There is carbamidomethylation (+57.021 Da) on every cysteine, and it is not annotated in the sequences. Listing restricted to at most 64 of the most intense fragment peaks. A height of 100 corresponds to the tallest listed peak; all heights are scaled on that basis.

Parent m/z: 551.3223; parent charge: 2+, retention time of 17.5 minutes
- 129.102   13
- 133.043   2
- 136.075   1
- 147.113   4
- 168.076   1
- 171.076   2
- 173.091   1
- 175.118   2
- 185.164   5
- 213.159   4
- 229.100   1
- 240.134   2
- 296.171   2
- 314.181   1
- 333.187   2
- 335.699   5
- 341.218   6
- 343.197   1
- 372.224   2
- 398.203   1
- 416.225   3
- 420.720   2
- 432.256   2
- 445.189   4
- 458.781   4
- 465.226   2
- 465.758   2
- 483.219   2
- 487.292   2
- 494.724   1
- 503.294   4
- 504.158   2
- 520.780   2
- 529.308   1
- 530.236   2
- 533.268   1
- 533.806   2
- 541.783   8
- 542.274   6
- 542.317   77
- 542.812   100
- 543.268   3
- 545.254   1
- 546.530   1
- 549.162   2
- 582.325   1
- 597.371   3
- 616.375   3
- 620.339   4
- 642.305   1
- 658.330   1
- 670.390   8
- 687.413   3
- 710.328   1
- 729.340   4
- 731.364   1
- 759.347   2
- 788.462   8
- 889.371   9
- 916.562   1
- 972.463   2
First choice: QGKTALAVASR - very strong, 99%
Modified residues: none | Molecular formula: C46H84N16O15 | Mass error: -0.1 ppm | Order taken from the database: A9-S10
Assigned peaks:
b2-H2O 168.076
TA internal 173.091
y1 175.118
b3-H2O 296.171
b3 314.181
y3 333.187
b7 2+ 335.699
b4-NH3 398.203
y4 432.256
y9 2+ 458.781
y10 2+ 487.292
y5 503.294
precursor-H2O 2+ 542.317
precursor-NH3 2+ 542.812
b6-NH3 582.325
y6 616.375
b7 670.390
y7 687.413
y8 788.462
y9 916.562

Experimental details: The sample: run type: standard. The method of fragmentation was HCD. The sample consists of synthetic peptides.